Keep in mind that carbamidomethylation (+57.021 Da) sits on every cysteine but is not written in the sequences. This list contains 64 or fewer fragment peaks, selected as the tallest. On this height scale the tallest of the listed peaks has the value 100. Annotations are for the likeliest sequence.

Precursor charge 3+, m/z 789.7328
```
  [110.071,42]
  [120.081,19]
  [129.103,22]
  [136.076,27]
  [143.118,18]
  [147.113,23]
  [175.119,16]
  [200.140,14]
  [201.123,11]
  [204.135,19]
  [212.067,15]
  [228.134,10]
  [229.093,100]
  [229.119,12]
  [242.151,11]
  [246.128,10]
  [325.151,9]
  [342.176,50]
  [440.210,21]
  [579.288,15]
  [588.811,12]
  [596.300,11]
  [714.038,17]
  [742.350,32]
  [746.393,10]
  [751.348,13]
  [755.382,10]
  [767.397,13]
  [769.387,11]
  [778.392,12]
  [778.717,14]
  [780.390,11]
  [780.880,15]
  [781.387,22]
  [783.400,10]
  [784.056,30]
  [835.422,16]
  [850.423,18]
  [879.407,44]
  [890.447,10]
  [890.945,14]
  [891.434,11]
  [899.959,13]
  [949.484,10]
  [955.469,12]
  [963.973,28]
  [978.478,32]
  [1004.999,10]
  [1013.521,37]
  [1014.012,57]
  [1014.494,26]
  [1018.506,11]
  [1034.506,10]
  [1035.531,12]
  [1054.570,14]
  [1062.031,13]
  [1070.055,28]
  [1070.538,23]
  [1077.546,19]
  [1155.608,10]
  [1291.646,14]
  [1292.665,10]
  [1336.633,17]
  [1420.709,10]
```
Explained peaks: nothing assigned
Suggested sequence: no confident match
Precursor neutral mass: 2366.177 Da

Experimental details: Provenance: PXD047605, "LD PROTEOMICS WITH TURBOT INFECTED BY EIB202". The sample was sourced from Scophthalmus maximus. Sample details: material: liver lipid droplets; time: 48 hours post-injection; treatment: PBS injection (control). Digestion: trypsin. Which instrument and fragmentation? Q Exactive HF and HCD.